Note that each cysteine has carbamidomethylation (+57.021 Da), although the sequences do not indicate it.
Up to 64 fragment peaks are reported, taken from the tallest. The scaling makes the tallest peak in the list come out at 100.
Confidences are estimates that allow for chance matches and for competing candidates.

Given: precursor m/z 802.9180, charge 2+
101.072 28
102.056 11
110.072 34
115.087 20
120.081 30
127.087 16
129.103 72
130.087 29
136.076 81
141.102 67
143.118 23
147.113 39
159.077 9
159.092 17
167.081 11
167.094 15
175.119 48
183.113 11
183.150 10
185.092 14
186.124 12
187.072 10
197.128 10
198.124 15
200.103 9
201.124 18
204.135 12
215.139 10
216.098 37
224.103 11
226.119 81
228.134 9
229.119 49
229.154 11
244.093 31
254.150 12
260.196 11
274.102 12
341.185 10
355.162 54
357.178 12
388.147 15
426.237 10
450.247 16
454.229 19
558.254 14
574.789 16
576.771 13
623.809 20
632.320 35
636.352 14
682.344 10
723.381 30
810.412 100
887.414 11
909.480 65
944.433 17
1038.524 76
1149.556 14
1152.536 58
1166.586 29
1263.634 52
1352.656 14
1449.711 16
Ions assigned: {"y1": 175.12, "y3": 450.25, "y5": 636.35, "y6": 723.38, "y7": 810.41, "y8": 909.48, "y9": 1038.52, "y10": 1166.59, "y11": 1263.63, "y11++": 632.32, "b2": 229.12, "y10-NH3": 1149.56, "y10-H2O++": 574.79, "y11-NH3++": 623.81, "a2": 201.12, "int. PQE": 355.16, "int. QEV": 357.18, "int. DLPQ": 454.23, "immonium Q": 101.07, "immonium E": 102.06, "immonium F": 120.08}
Sequences that fit:
1. IDLPQEVSSSVFQR 99%
Monoisotopic mass: 1603.8206 Da; Intensity explained: 44%; Cleavages seen: 10 of 13; From protein: Protein HflC (A1356_22460, A0A177NEZ5); Location: 170-183; Measured neutral mass: 1603.821 Da

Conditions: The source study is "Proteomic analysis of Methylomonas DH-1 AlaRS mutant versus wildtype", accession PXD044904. Sample: Methylomonas sp. The sample: strain: DH-1; material: cells; medium: nitrate mineral salts medium with 20% methane. Proteins were subjected to digestion with trypsin. Run on Q Exactive Plus, fragmented with HCD.